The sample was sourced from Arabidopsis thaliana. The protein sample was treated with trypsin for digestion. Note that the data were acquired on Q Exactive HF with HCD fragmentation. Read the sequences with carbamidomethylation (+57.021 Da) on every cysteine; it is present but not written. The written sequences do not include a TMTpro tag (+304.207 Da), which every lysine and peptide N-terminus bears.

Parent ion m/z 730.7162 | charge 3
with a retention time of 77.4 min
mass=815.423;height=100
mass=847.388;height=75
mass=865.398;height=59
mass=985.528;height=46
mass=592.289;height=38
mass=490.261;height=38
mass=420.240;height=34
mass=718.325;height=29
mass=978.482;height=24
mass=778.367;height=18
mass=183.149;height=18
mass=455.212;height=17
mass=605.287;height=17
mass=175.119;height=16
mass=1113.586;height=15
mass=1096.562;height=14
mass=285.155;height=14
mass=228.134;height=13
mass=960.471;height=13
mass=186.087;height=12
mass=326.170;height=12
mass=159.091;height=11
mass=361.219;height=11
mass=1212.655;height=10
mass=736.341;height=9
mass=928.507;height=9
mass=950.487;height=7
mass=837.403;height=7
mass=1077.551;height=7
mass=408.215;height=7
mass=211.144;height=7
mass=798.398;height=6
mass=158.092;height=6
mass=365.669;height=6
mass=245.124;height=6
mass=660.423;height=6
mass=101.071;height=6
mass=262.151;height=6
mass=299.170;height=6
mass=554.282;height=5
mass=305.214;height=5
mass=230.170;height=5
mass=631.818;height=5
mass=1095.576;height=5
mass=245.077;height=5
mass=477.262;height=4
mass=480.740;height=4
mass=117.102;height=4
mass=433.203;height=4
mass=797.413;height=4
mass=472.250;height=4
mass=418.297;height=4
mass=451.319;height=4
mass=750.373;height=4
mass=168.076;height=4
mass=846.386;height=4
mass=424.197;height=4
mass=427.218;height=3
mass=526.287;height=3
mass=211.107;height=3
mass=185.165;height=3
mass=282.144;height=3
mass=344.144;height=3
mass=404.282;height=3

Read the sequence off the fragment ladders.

Precursor m/z 730.7162 at 3+ works out to 2189.127 Da neutral mass.

y series read C-terminus first; origin at water plus a proton (19.018):
y1 175.119: +156.101 = R
y2 262.151: +87.032 = S
y3 361.219: +99.068 = V
y4 490.261: +129.042 = E
y5 605.287: +115.026 = D
y7 815.423: +210.136 = possibly L/I + P
y8 928.507: +113.084 = L/I
y9 985.528: +57.021 = G
y10 1113.586: +128.058 = Q
y11 1212.655: +99.069 = V
Difference between MH+ and the last y ion: 977.48 = a stretch of undetermined residues

b ladder as read from the N-terminus, with a proton (1.007) as the base:
b1 420.240: +419.233 = possibly D, after taking off the terminal +304.21
b2 477.262: +57.022 = G
b3 592.289: +115.027 = D
b4 778.367: +186.078 = W
b5 865.398: +87.031 = S
b6 978.482: +113.084 = L/I
b7 1077.551: +99.069 = V

That gives <419.233>GDWSLVQGL<210.136>DEVSR; these steps do not settle the rest. L stands for leucine or isoleucine, which have the same mass.

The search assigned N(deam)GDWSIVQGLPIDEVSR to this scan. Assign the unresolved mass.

Gap 419.233 -> (tmtpro)-N(deam) (419.234)
Gap 210.136 -> PI (210.137)
The peptide's calculated mass is 2189.129 Da.

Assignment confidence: secure, 99%
Annotation: y_1 at 175.12 | y_2 at 262.15 | y_3 at 361.22 | y_4 at 490.26 | y_5 at 605.29 | y_7 at 815.42 | y_7^2 at 408.22 | y_8 at 928.51 | y_9 at 985.53 | y_10 at 1113.59 | y_11 at 1212.66 | b_1 at 420.24 | b_2 at 477.26 | b_3 at 592.29 | b_4 at 778.37 | b_5 at 865.40 | b_6 at 978.48 | b_7 at 1077.55 | y_1-NH3 at 158.09 | y_2-NH3 at 245.12 | y_4-H2O at 472.25 | y_7-H2O at 797.41 | y_7-NH3 at 798.40 | y_10-H2O at 1095.58 | y_10-NH3 at 1096.56 | b_5-H2O at 847.39 | b_6-H2O at 960.47 | a_4 at 750.37 | a_5 at 837.40 | a_6 at 950.49 | internal LP-CO at 183.15 | internal QG at 186.09 | internal LP at 211.14 | internal VQ at 228.13 | internal DE at 245.08 | internal VQG at 285.16 | internal QGL at 299.17 | internal PID at 326.17 | internal DEV at 344.14 | internal PIDE at 455.21 | internal PIDEV at 554.28 | immonium Q at 101.07 | immonium W at 159.09 | tag ion at 305.21